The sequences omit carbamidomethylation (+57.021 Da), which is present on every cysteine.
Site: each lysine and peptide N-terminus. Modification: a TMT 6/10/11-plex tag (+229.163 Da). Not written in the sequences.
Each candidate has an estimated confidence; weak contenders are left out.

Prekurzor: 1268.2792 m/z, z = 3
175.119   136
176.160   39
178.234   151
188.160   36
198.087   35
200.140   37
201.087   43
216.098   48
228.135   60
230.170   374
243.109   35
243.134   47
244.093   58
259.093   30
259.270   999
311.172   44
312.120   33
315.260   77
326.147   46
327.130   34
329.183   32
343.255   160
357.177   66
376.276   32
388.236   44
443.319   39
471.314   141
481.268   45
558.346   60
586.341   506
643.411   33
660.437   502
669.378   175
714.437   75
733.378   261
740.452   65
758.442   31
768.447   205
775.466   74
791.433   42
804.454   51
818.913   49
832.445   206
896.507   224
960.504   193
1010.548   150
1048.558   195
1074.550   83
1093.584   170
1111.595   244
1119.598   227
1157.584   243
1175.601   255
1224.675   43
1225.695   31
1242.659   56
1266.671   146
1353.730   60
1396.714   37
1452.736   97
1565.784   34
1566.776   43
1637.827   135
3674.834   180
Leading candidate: LQDM(ox)VQNTIENIEEAEASM(ox)EFASGEDKQR, 0.99
Formula: C152[13C]8H258N40[15N]2O60S2
Monoisotopic mass: 3801.8079 Da
Bond coverage: 15 of 28
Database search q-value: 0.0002
Protein match: Small, acid-soluble spore protein Tlp (tlp, Q45060)
Residues: 23-51
Peak labels: {"175.119": "y1", "660.437": "y3", "775.466": "y4", "388.236": "y4++", "481.268": "y6++", "1048.558": "y7", "1119.598": "y8", "1266.671": "y9", "343.255": "b1", "471.314": "b2", "586.341": "b3", "733.378": "b4", "832.445": "b5", "960.504": "b6", "1074.550": "b7", "1175.601": "b8", "643.411": "y3-NH3", "758.442": "y4-NH3", "1565.784": "y12-CH4SO", "669.378": "b4-CH4SO", "768.447": "b5-CH4SO", "896.507": "b6-CH4SO", "1010.548": "b7-CH4SO", "1111.595": "b8-CH4SO", "1157.584": "b8-H2O", "1224.675": "b9-CH4SO", "1353.730": "b10-CH4SO", "315.260": "a1", "443.319": "a2", "558.346": "a3", "804.454": "a5", "198.087": "int NT-H2O", "200.140": "int VQ-CO", "201.087": "int EA", "216.098": "int NT", "228.135": "int VQ", "243.109": "int QN", "243.134": "int IE", "244.093": "int QD", "259.093": "int EE", "311.172": "int NTI-H2O", "329.183": "int NTI", "357.177": "int IEN", "230.170": "tag ion", "1566.776": "y12-CH4SO 13C"}

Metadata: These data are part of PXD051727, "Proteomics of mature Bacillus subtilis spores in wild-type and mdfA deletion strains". The sample derives from Bacillus subtilis PY79. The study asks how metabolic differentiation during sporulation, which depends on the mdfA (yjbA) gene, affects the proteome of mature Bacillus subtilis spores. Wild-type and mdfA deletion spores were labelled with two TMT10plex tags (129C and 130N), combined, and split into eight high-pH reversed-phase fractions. The sample: strain: PY79; material: mature spores; extract: high pH reversed-phase peptide fraction; fraction: 2. For digestion, trypsin was used. The data come from Orbitrap Fusion.